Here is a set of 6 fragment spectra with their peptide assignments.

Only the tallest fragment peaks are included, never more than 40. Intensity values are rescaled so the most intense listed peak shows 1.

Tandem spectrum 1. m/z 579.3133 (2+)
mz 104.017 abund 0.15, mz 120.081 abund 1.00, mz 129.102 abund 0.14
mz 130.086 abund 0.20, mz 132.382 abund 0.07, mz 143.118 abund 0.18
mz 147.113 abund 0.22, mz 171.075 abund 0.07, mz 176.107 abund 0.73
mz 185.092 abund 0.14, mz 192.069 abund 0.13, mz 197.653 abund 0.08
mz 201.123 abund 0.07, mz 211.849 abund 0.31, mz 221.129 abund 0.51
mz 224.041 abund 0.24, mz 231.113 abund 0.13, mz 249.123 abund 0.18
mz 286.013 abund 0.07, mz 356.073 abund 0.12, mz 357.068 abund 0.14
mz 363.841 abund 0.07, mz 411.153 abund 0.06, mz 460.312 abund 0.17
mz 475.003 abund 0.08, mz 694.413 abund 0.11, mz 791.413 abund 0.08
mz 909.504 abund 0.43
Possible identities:
1) FTSQAYSLLK 90%
Molecular formula: C54H84N12O16 | Error: -0.7 ppm | Cleavages seen: 4 of 9
Explained peaks:
120.081: imm(F)
221.129: a2
909.504: y8
147.113: y1
130.086: y1-NH3
249.123: b2
460.312: y4
129.102: y1-H2O
231.113: b2-H2O
694.413: y6
201.123: int. SL

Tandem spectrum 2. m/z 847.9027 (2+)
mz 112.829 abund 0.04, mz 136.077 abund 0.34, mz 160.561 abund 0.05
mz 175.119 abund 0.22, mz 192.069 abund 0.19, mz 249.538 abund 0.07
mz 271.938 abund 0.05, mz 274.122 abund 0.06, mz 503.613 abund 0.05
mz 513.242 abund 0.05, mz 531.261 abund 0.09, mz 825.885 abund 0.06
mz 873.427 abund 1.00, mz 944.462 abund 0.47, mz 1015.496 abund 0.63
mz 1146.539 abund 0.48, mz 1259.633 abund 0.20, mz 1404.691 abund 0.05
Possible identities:
1) AGYGSLMAAPMIQNDR 90%
Molecular formula: C71H115N21O23S2 | Error: -0.5 ppm | Cleavages seen: 6 of 15
Explained peaks:
873.427: y7
1015.496: y9
1146.539: y10
944.462: y8
136.077: imm(Y)
175.119: y1
1259.633: y11
531.261: b6-H2O
274.122: b3-H2O

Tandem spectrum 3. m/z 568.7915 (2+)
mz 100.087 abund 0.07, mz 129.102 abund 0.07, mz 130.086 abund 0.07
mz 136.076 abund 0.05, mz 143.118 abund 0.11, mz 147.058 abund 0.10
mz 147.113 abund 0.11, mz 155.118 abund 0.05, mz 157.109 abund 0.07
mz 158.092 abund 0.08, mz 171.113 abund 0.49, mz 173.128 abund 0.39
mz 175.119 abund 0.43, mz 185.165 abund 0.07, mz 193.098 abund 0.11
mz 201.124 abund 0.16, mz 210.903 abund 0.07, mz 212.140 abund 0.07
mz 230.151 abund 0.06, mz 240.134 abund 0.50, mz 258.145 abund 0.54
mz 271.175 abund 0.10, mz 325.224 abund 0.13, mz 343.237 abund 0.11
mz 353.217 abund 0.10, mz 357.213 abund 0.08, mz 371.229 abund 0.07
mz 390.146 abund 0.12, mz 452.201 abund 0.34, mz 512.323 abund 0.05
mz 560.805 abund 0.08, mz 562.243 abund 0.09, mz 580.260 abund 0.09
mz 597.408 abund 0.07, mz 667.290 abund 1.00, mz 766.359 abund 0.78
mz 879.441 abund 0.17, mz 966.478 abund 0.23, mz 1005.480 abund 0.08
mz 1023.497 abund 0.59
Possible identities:
1) IGSLVSQC[+71.0371]MK 90%
Explained peaks:
667.290: y5
766.359: y6
1023.497: y9
258.145: b3
240.134: b3-H2O
171.113: b2
173.128: int. SL-CO
452.201: y3
966.478: y8
879.441: y7
201.124: int. SL
390.146: int. SQC[+71.0371]
343.237: a4
143.118: a2
147.113: y1
353.217: b4-H2O
580.260: y4
1005.480: y9-H2O
357.213: int. GSLV
130.086: y1-NH3
371.229: b4
129.102: y1-H2O
230.151: a3

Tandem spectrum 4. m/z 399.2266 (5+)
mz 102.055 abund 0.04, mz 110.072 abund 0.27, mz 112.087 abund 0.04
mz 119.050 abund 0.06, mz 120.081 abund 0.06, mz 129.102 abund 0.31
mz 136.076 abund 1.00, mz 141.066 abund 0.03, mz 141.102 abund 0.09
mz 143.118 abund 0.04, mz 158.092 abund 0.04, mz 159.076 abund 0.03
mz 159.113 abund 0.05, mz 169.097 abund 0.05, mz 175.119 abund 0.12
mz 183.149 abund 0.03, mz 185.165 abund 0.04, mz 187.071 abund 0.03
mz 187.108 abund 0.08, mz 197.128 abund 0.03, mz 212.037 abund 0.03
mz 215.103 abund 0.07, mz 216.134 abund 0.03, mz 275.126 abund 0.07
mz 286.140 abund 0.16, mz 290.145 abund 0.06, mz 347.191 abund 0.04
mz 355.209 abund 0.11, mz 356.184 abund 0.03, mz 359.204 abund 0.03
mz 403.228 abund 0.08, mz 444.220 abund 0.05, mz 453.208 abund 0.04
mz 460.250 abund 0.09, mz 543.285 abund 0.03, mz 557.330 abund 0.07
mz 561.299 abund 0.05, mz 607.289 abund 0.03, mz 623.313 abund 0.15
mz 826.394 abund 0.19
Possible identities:
1) HHVLSHDIIPASKPIAEK 90%
Molecular formula: C90H146N26O25 | Error: +0.7 ppm | Cleavages seen: 5 of 17
Explained peaks:
129.102: y1-H2O
110.072: imm(H)
826.394: b7
557.330: y5
275.126: b2
102.055: imm(E)
347.191: y3
356.184: b6^2

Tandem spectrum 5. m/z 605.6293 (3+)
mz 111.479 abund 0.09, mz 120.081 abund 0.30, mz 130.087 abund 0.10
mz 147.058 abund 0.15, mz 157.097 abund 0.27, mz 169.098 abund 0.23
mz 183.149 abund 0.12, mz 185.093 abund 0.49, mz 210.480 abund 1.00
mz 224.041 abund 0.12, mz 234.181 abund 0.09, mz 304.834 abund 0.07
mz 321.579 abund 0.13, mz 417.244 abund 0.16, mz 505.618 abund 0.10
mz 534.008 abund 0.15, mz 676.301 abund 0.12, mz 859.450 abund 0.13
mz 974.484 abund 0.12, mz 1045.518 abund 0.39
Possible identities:
1) SPIEDEVAFC[+71.0371]VHAAQK 90%
Explained peaks:
185.093: b2
1045.518: y9
120.081: imm(F)
157.097: a2
417.244: y4
974.484: y8
130.087: y1-NH3

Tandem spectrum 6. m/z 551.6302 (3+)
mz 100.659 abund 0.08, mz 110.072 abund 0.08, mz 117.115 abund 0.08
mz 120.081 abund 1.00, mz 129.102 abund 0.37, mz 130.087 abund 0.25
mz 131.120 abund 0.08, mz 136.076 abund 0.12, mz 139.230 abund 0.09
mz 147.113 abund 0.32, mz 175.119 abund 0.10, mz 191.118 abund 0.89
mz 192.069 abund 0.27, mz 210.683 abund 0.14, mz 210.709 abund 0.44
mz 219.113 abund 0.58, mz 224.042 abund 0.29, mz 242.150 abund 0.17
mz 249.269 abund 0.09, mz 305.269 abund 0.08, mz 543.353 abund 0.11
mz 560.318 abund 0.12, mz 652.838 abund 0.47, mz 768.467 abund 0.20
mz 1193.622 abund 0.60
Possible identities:
1) AFLQSGSGHPQPVSLK 90%
Molecular formula: C74H117N21O22 | Error: +0.3 ppm | Cleavages seen: 5 of 15
Explained peaks:
120.081: imm(F)
191.118: a2
1193.622: y12
219.113: b2
652.838: y13-NH3^2
129.102: y1-H2O
147.113: y1
130.087: y1-NH3
768.467: y7
242.150: int. LQ
543.353: y5
110.072: imm(H)

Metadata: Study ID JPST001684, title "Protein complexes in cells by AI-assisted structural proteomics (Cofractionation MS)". Biological source: Bacillus subtilis subsp. subtilis str. 168. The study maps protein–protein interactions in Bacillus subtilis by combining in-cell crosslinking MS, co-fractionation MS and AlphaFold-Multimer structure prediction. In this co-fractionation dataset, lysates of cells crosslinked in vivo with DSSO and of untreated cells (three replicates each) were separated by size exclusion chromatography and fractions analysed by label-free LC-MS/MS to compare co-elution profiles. B. subtilis 168 cells crosslinked in cell with DSSO or untreated, lysed, native size-exclusion co-fractionation, trypsin digestion, C18 cleanup; label-free LC-MS/MS on Q Exactive HF with Ultimate 3000, 90 min gradient; MaxQuant peak lists. Cleaved with trypsin.